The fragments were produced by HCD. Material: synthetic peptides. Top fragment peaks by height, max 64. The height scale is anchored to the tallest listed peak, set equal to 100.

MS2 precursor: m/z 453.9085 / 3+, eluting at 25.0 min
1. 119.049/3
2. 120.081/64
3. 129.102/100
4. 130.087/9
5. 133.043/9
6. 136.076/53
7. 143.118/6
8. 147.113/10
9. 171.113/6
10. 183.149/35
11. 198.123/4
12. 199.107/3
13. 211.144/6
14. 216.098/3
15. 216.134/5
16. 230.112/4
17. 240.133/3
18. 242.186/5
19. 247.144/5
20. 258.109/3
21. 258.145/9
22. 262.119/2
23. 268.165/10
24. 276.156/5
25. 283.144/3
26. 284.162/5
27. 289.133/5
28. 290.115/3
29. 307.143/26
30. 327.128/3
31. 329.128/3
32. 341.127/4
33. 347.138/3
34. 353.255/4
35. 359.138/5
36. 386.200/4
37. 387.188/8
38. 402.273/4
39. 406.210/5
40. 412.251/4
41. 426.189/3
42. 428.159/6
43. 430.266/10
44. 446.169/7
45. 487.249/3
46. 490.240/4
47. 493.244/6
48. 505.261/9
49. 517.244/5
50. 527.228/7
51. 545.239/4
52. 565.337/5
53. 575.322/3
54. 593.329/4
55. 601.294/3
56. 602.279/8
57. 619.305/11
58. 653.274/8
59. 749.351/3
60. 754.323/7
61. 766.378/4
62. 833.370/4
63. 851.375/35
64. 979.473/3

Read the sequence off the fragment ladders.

Precursor m/z = 453.9085, charge = 3+, neutral mass = 1358.704 Da.

Series: y; read from: C-terminus; start: water plus a proton (19.018):
y1 147.113: +128.095 = K
y2 307.143: +160.030 = C(+57.02)
y3 406.210: +99.067 = V
y4 493.244: +87.034 = S
y5 653.274: +160.030 = C(+57.02)
y6 754.323: +101.049 = T
y7 851.375: +97.052 = P
y8 979.473: +128.098 = K
Whole peptide (MH+) minus the last y ion: 380.24 = unidentified residues

The b ladder begins at 1.007 (a proton) and is read from the N-terminus:
b2 211.144: +210.137 = possibly L/I + P (order not shown)
b3 268.165: +57.021 = G

Across the two ladders, b 268.165 to the complement of y 979.473: 113.08 = L/I

These singly charged ions give only part of the sequence: (210.137 Da)GLKPTC[Carbamidomethyl]SVC[Carbamidomethyl]K. Read L as L or I.

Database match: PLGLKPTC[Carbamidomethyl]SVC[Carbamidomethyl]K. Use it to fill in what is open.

210.137 Da is PL, whose residues add up to 210.137.
Calculated mass 1358.705 Da; observed 1358.704 Da.

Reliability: near certain, 99%
Ions assigned:
- y1, 147.113
- y2, 307.143
- y3, 406.210
- y4, 493.244
- y5, 653.274
- y6, 754.323
- y7, 851.375
- y7++, 426.189
- y8, 979.473
- y8++, 490.240
- b2, 211.144
- b3, 268.165
- y1-H2O, 129.102
- y1-NH3, 130.087
- y2-H2O, 289.133
- y2-NH3, 290.115
- y7-H2O, 833.370
- a2, 183.149
- int(C[Carbamidomethyl]SV-H2O), 329.128
- int(PTC[Carbamidomethyl]-H2O), 341.127
- int(C[Carbamidomethyl]SV), 347.138
- int(PTC[Carbamidomethyl]), 359.138
- int(PTC[Carbamidomethyl]S), 446.169
- int(PTC[Carbamidomethyl]SV), 545.239
- C(cam) immonium, 133.043